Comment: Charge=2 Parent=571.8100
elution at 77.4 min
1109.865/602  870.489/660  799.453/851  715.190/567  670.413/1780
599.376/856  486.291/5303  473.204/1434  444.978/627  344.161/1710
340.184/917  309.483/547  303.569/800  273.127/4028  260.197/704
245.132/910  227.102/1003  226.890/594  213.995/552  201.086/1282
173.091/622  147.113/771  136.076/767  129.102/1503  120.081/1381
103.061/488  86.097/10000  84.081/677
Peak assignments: 147.113: y1 +K | 260.197: y2 +L | 486.291: y4 +PE | 599.376: y5 +I | 670.413: y6 +A | 799.453: y7 +E | 870.489: y8 +A | 273.127: b2 +(+27.99)-MI | 344.161: b3 +A | 473.204: b4 +E | 129.102: y1-H2O | 245.132: a2 | 173.091: AE-CO internal | 201.086: AE internal | 227.102: PE internal | 340.184: IPE internal | 84.081: imm. K-NH3 | 86.097: imm. L/I
Likeliest peptide: (+27.99)-MIAEAIPELK (0.90)
Mods: formylation on the N-terminus | Elemental formula: C51H87N11O16S | Calculated monoisotopic mass: 1141.6053 Da | Protein match: Malate dehydrogenase, mitochondrial (MDH2, Q32LG3) | Residues: 315-324 | Order not fixed by the main ion series: M1-I2, P7-E8

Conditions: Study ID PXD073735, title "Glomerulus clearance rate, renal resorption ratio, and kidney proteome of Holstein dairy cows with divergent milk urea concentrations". The sample comes from Bos taurus. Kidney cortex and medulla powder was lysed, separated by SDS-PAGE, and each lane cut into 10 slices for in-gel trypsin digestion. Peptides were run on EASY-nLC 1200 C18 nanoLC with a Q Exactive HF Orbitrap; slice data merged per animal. Sample details: strain: German Holstein; material: kidney cortex and medulla; medium: total mixed ration, 15% crude protein. Proteolytic enzyme: trypsin. Instrument | Q Exactive HF.